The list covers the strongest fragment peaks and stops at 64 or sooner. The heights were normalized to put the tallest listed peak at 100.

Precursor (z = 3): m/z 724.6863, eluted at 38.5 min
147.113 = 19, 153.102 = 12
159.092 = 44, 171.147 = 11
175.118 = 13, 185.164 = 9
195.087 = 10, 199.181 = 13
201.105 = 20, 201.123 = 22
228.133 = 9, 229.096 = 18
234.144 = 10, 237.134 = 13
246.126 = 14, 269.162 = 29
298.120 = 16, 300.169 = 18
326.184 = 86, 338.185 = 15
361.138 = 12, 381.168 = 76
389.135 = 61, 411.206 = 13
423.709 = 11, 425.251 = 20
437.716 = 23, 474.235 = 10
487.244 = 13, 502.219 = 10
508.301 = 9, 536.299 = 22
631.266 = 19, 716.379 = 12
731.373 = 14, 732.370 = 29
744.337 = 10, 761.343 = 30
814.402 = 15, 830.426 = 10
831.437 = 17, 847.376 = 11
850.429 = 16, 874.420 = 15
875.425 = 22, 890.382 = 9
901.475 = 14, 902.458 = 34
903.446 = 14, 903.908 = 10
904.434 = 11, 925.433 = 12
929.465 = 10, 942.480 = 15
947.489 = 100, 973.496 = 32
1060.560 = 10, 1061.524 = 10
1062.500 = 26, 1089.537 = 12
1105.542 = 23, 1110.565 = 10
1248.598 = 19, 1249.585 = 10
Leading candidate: LKGEMM[Oxidation]DLQHGSLFFSTSK (30%); or LKGEM[Oxidation]MDLQHGSLFFSTSK (30%); or something unlisted (40%)
Neutral mass: 2171.037 Da
Identified fragments for the first candidate: 159.09 is y3-18^2+, 973.50 is y9, 1062.50 is b9, 147.11 is y1, 487.24 is y9^2+, 1110.57 is y10, 234.14 is y2

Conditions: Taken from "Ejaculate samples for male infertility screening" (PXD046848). Organism: Homo sapiens. The study compares the proteome of whole ejaculate with the proteomes of seminal plasma and spermatozoa separated from the same ejaculate. The aim is to judge whether ejaculate can serve as a simple specimen for protein markers of male fertility. Semen came from three healthy normozoospermic fertile donors; each fraction was measured by label-free shotgun proteomics with technical replicate injections. Sample conditions: material: whole ejaculate; clinical group: healthy normozoospermic fertile. The peptides result from digestion with trypsin. Recorded on Q Exactive HF.